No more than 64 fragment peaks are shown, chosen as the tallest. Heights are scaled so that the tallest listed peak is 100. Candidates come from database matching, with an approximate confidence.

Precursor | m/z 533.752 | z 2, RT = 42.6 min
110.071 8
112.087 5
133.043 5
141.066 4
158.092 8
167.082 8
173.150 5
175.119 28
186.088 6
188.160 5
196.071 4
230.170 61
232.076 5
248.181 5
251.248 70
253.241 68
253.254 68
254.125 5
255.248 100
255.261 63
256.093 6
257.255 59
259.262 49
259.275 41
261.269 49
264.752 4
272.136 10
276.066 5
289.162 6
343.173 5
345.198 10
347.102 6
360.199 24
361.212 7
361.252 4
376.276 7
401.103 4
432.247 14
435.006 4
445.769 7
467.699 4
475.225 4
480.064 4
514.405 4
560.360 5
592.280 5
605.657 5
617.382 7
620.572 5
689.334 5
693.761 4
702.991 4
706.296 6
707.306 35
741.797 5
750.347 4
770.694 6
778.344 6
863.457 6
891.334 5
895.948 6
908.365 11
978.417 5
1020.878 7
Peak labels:
112.087,immonium R-NH3
133.043,immonium C(cam)
158.092,y1-NH3+
175.119,y1+
230.170,tag ion
272.136,y2-NH3+
289.162,y2+
343.173,y3-NH3+
360.199,y3+
361.212,b1+
432.247,b2+
475.225,y4+
592.280,b3+
706.296,y6+
707.306,b4+
750.347,a5+
778.344,b5+
Peptide call: [TMT6plex]-MAC[Carbamidomethyl]DANR
Estimated confidence: 99%
Other possibilities: nothing close
Formula: C38[13C]4H72N13[15N]O14S2
Monoisotopic mass: 1065.4898 Da
Intensity explained: 23%
Backbone bonds with an ion: 6 of 6
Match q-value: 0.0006
Residues whose order the peaks leave open: none

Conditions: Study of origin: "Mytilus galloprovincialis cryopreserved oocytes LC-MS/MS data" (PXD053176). The analysed material came from Mytilus galloprovincialis. Sample conditions: material: oocytes; multiplexed conditions: seawater control, DMSO 1.5 M, ethylene glycol 1.5 M, each cryoprotectant with flash freezing or monitored slow freezing; fraction: 2. Proteolysis: trypsin. Mass spectrometer used: LTQ Orbitrap Elite.